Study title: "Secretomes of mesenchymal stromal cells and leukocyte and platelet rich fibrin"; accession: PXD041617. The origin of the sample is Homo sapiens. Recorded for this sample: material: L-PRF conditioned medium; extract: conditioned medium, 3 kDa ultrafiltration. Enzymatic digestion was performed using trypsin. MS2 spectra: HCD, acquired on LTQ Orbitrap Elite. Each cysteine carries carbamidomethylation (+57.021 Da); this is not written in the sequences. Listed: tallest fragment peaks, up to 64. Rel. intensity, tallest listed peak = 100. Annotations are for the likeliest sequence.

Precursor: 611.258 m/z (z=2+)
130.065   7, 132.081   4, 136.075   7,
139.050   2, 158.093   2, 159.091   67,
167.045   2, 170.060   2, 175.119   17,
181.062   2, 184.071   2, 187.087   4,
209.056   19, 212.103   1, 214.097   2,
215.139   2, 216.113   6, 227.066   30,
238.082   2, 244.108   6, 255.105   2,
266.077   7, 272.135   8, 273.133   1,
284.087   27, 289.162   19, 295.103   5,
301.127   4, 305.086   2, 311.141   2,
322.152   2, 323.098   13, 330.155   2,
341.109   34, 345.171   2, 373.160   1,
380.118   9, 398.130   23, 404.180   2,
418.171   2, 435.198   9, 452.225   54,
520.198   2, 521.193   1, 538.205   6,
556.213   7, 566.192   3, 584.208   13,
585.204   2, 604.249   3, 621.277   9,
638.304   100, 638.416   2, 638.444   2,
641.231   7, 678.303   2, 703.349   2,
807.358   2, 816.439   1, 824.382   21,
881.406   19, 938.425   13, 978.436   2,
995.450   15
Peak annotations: 136.075 imm Y; 158.093 y1-NH3; 159.091 imm W; 175.119 y1; 209.056 b2-H2O; 216.113 internal GW-CO; 227.066 b2; 244.108 internal GW; 266.077 b3-H2O; 272.135 y2-NH3; 284.087 b3; 289.162 y2; 301.127 internal GGW; 323.098 b4-H2O; 341.109 b4; 380.118 b5-H2O; 398.130 b5; 404.180 y5-NH3++; 435.198 y3-NH3; 452.225 y3; 556.213 a6; 584.208 b6; 621.277 y4-NH3; 638.304 y4; 807.358 y5-NH3; 824.382 y5; 881.406 y6; 938.425 y7; 995.450 y8
Best match: [-18.0106]-EDGGGWWYNR [0.70]
Precursor neutral mass: 1220.501 Da